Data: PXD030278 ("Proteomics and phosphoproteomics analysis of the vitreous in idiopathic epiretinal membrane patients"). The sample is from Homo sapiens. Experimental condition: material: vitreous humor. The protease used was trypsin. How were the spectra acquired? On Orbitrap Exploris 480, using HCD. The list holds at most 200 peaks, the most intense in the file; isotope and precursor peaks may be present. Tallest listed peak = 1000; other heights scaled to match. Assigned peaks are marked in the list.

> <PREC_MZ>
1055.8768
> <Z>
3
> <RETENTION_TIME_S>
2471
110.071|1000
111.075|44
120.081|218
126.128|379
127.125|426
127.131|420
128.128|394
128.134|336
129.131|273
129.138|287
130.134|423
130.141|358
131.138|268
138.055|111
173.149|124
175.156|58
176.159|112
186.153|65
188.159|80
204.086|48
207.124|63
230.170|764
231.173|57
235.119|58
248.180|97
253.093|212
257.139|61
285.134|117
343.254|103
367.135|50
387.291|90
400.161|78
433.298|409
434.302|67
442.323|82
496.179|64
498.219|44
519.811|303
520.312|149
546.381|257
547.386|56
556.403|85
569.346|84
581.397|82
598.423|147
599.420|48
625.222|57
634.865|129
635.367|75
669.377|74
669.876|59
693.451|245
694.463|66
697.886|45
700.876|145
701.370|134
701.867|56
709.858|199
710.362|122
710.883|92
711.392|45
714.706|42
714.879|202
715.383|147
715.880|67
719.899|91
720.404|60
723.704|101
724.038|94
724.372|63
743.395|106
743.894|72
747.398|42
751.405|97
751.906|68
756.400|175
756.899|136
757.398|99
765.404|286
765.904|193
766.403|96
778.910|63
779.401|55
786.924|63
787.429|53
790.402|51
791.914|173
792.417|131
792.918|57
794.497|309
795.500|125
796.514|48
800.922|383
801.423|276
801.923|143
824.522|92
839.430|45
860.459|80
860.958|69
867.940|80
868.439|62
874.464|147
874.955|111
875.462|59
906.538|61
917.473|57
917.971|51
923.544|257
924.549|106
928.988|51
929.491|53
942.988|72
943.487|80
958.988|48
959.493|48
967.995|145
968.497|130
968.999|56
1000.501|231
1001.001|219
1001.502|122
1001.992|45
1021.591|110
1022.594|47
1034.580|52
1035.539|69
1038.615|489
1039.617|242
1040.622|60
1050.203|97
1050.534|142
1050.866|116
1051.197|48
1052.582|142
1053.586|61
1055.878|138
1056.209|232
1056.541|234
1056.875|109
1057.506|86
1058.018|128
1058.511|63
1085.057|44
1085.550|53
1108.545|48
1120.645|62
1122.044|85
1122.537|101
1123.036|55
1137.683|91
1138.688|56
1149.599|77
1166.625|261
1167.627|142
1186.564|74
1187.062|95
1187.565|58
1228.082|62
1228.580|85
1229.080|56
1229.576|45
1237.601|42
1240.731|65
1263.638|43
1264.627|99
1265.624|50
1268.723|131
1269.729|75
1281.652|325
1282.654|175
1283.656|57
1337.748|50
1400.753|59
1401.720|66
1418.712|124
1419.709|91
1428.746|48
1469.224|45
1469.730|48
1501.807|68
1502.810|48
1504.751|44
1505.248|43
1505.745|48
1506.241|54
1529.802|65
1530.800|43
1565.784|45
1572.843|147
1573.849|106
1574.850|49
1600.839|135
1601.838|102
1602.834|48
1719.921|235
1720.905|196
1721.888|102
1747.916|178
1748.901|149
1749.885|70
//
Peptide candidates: no reliable match
Neutral mass: 3164.609 Da